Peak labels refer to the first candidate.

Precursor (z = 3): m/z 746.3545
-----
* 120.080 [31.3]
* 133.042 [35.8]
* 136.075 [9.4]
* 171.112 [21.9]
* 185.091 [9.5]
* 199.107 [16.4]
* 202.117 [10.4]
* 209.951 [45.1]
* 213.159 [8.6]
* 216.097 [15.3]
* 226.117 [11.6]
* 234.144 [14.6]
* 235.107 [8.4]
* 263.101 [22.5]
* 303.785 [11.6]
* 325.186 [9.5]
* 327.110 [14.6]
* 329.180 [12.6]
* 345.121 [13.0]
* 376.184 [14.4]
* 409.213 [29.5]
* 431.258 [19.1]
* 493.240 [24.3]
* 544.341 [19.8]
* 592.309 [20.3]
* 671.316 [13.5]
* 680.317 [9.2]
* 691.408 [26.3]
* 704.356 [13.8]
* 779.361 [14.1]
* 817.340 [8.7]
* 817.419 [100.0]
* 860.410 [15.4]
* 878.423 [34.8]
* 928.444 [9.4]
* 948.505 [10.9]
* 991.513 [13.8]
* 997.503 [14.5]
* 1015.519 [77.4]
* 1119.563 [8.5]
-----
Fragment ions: 817.419 [y7+] | 1015.519 [y9+] | 133.042 [imm C(cam)] | 878.423 [b8+] | 120.080 [imm F] | 409.213 [y7++] | 493.240 [y4+] | 263.101 [b2+] | 171.112 [int. PT-CO] | 592.309 [y5+] | 199.107 [int. PT] | 860.410 [b8-H2O+] | 216.097 [int. SQ] | 234.144 [y2+] | 327.110 [int. PSC(cam)-H2O] | 997.503 [y9-H2O+] | 376.184 [b3+] | 704.356 [b6+] | 671.316 [y12-H2O++] | 345.121 [int. PSC(cam)] | 329.180 [int. ISQ] | 226.117 [int. PQ] | 325.186 [int. PQV] | 185.091 [int. SP] | 680.317 [y12++] | 235.107 [a2+]
Plausible peptides:
1. FDISQLSSPSC(cam)PTPQVC(cam)VSK - 90%
Modifications: carbamidomethylation on C11 and carbamidomethylation on C17; Bond coverage: 9 of 19; Source protein: Choline transporter-like protein (LOC116308009, A0A6P8J2K5); Observed mass: 2236.042 Da; Stretches of unproven order: F1-D2, S4-L6, P9-C11, P12-T13, P14-Q15, C17-V18, S19-K20

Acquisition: The sample was obtained from Actinia fragacea. Proteins were proteolysed with trypsin. Recorded with HCD fragmentation (instrument: Q Exactive HF).